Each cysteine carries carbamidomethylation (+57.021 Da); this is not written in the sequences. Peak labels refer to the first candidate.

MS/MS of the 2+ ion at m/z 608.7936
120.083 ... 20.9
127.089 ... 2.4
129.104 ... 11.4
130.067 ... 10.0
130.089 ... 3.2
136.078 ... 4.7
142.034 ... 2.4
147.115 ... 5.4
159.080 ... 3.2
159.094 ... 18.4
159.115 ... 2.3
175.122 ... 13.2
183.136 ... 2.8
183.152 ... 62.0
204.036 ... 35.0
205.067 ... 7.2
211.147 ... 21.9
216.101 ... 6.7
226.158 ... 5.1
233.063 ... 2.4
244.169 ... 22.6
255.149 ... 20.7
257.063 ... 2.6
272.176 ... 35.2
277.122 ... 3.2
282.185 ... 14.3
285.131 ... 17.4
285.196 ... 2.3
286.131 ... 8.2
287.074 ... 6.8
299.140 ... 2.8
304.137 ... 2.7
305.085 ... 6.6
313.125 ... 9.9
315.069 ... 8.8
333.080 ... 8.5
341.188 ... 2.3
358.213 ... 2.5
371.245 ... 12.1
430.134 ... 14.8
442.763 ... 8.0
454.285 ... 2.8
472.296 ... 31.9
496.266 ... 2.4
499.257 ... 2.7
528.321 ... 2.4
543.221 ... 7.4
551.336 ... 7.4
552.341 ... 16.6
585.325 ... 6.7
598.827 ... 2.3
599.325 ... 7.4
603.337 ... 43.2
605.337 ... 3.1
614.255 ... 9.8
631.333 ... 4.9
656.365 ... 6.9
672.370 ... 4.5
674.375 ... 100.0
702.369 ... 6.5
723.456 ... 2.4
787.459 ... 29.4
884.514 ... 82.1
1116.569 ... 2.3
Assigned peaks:
175.12	y1
183.15	int(PI-CO)
211.15	int(PI)
255.15	y2-NH3
272.18	y2
282.19	int(PIA)
304.14	int(AMT)
371.25	y3
442.76	y8++
454.29	y4-H2O
472.30	y4
585.33	y5-H2O
603.34	y5
656.37	y6-H2O
674.38	y6
787.46	y7
884.51	y8
Possible peptides:
1. [Carbamyl]-CEPIAMTVPR - fairly confident, 90%
Mods: carbamylation on the N-terminus
Chemical formula: C50H85N15O16S2
Precursor error: -1.1 ppm
Explained intensity: 59%
Bond coverage: 8 of 9
Protein: Coronin-1A (CORO1A, P31146)
Position in protein: 345-354
Taxon: Homo sapiens

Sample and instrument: The origin of the sample is Homo sapiens. Enzyme used for proteolysis: trypsin. Fragmentation type: HCD.